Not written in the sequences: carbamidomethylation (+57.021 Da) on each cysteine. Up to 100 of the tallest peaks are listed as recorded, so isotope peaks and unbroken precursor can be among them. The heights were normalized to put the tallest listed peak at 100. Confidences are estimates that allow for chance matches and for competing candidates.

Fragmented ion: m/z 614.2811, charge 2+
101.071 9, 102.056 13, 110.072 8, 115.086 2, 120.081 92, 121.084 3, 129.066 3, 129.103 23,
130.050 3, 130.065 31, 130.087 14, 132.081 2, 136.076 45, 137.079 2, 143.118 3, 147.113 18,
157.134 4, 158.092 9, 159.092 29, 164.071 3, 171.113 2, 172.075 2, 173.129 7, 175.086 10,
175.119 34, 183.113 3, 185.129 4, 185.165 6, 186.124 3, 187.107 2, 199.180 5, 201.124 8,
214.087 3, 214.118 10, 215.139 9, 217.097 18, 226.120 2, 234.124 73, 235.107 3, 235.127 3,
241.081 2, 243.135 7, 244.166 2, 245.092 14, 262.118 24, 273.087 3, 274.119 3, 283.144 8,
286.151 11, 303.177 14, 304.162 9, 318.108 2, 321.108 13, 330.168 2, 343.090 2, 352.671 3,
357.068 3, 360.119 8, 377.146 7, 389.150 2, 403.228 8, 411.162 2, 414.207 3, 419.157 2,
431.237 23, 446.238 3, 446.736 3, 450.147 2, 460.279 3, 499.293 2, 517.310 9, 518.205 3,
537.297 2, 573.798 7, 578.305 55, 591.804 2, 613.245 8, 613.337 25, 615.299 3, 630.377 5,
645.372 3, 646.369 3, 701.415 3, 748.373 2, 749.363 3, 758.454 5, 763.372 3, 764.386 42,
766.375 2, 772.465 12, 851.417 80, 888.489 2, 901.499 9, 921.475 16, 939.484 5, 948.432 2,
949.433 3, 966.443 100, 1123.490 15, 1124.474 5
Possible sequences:
1. NFDSWFQQR: high
PTMs: none
Elemental formula: C56H74N16O16
Share of listed intensity explained: 55%
Backbone bonds with an ion: 7 of 8
Neutral mass: 1226.548 Da
Identified fragments:
175.119 → y1
303.177 → y2
431.237 → y3
578.305 → y4
764.386 → y5
851.417 → y6
966.443 → y7
262.118 → b2
377.146 → b3
158.092 → y1-NH3
286.151 → y2-NH3
414.207 → y3-NH3
948.432 → y7-H2O
245.092 → b2-NH3
360.119 → b3-NH3
234.124 → a2
274.119 → int. SW
101.071 → immonium Q
120.081 → immonium F
159.092 → immonium W
121.084 → immonium F+i
235.127 → a2+i

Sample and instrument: The biological source of the sample is Trypanosoma brucei. Conditions of this sample: material: cells; time: bloodstream form. The digestion used trypsin. Data were collected on Q Exactive. Fragments with a clear isotope pattern were recalculated as singly charged ions.